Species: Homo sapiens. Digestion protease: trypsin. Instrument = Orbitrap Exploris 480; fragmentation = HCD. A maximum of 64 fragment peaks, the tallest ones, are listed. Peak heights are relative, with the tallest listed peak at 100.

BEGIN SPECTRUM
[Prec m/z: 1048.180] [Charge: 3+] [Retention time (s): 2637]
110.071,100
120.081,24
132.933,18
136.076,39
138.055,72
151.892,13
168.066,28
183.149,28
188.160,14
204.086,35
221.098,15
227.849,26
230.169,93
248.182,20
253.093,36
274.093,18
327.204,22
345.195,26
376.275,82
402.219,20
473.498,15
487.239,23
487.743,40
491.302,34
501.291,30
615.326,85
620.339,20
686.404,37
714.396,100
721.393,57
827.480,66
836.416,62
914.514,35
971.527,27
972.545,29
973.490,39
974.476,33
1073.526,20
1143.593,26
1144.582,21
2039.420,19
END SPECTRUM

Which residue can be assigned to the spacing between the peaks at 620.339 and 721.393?
The two peaks differ by 101.054; this matches threonine (T), residue mass 101.048.

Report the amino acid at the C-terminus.
K, that is, lysine.

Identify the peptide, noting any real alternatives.
[+229.1629]-N[+0.9840]GVNVISGPIFDYDYDGLHDTEDK[+229.1629]
Match confidence: 0.99

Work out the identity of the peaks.
y1 (376.275) | y2 (491.302) | y3 (620.339) | y4 (721.393) | y5 (836.416) | y6 (973.490) | y6++ (487.239) | y8 (1143.593) | b1 (345.195) | b2 (402.219) | b3 (501.291) | b4 (615.326) | b5 (714.396) | b6 (827.480) | b7 (914.514) | b8 (971.527) | a5 (686.404) | internal HD (253.093) | internal NVI (327.204) | imm H (110.071) | imm F (120.081) | imm Y (136.076) | cleaved tag (230.169)

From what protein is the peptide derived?
Autotaxin (ENPP2, Q13822), residues 729 to 752.

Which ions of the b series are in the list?
b1, b2, b3, b4, b5, b6, b7 and b8.

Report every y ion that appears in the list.
y1, y2, y3, y4, y5, y6 and y8.